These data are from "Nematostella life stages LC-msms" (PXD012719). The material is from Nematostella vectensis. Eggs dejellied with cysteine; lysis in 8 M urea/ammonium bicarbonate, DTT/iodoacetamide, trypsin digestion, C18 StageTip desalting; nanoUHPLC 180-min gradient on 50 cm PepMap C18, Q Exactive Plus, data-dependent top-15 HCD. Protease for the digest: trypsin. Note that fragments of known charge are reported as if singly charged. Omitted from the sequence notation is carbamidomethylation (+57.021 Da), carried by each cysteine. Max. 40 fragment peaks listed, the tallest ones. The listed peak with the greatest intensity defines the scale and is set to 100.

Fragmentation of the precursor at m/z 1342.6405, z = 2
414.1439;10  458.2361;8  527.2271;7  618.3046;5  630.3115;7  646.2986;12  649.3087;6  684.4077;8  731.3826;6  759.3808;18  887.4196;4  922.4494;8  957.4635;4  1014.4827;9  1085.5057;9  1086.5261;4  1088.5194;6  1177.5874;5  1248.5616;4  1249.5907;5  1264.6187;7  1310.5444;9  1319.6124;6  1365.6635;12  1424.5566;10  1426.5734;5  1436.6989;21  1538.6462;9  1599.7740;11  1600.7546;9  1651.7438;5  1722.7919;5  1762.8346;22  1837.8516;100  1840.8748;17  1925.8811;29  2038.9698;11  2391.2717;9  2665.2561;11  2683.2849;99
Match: FFVDHLYYYATSYTNDILGPER
Certainty: 0.99
Modifications: none
Bond coverage: 11 of 21
Protein: Amidohydrolase 3 domain-containing protein (NEMVEDRAFT_v1g237634, A7T0L2)
Position in protein: 158-179
Species: Nematostella vectensis
Precursor neutral mass: 2683.266 Da
Specificity: one end was not made by the enzyme
Order taken from the database: F1-D4, Y13-D16, G19-R22
Ion assignments:
458.24  y4
618.30  a5
646.30  b5
684.41  y6
731.38  a6
759.38  b6
922.45  b7
1085.51  b8
1088.52  y18++
1177.59  y10
1248.56  b9
1264.62  y11
1319.61  b10
1365.66  y12
1436.70  y13
1599.77  y14
1762.83  y15
1925.88  y16
2038.97  y17